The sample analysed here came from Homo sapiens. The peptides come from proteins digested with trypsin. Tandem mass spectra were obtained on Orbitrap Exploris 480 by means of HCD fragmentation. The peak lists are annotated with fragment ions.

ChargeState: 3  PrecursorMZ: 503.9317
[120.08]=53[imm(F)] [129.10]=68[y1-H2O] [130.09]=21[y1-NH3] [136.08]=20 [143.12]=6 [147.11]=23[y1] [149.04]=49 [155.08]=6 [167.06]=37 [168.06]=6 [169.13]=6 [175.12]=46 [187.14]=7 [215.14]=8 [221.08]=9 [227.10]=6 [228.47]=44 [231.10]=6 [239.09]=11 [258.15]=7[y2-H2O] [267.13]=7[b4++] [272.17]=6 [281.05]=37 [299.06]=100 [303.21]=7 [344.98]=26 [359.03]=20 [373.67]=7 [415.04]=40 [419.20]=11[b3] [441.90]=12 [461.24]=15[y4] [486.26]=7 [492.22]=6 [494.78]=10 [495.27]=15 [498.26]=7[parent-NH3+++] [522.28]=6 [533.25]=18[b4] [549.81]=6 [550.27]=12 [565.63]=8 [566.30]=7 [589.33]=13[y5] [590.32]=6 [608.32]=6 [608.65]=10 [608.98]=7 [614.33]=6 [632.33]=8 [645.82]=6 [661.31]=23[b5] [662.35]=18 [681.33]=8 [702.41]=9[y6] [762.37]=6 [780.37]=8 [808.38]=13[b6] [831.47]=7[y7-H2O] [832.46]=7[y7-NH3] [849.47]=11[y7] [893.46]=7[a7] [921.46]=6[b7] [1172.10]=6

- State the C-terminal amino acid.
  Residue: lysine (K).

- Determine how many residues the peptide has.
  Length: 12 residues.

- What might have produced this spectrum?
  RDFNQFIKANEK, very high

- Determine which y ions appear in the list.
  y1, y4, y5, y6 and y7.

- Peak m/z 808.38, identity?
  That's b6 at m/z 808.38, in other words the first 6 residues (RDFNQF), charge 1+.